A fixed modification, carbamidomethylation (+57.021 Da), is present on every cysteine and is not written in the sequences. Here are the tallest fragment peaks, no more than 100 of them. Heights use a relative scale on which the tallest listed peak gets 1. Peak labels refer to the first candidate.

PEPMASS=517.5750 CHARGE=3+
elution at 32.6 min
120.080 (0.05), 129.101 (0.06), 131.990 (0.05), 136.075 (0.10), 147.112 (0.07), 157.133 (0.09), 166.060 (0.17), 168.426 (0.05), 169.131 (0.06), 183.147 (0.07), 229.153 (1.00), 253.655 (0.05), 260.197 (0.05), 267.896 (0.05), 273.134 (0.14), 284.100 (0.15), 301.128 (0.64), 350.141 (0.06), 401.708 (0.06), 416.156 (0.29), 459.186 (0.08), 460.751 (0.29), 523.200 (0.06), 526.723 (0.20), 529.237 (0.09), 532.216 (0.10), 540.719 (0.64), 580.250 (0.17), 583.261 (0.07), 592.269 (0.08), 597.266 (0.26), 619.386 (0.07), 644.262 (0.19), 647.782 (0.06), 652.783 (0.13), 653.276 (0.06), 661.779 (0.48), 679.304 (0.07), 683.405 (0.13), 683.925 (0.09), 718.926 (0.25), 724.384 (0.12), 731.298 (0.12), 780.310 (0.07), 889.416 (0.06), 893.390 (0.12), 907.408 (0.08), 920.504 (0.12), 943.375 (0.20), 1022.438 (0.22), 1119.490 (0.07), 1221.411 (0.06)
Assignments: [(136.08, "immonium Y"), (229.15, "y(2)"), (273.13, "a(2)"), (301.13, "b(2)"), (350.14, "PDH internal"), (401.71, "y(7)-H2O(2+)"), (416.16, "b(3)"), (529.24, "b(4)"), (540.72, "b(9)(2+)"), (592.27, "PDHLE internal"), (597.27, "b(10)(2+)"), (644.26, "b(5)"), (652.78, "b(11)-H2O(2+)"), (661.78, "b(11)(2+)"), (731.30, "b(6)"), (943.38, "b(8)")]
Peptide matches:
1. YHDLDSPDHLEPL: secure, 99%
Formula: C69H99N17O24; Calculated monoisotopic mass: 1549.7049 Da; Mass error: -1.1 ppm; Explained intensity: 55%; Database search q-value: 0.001; Neutral mass: 1549.703 Da; Stretches of unproven order: Y1-H2, P7-D8, P12-L13

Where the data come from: Protease: trypsin. The measurements used Orbitrap Exploris 480 as the mass spectrometer and HCD for fragmentation.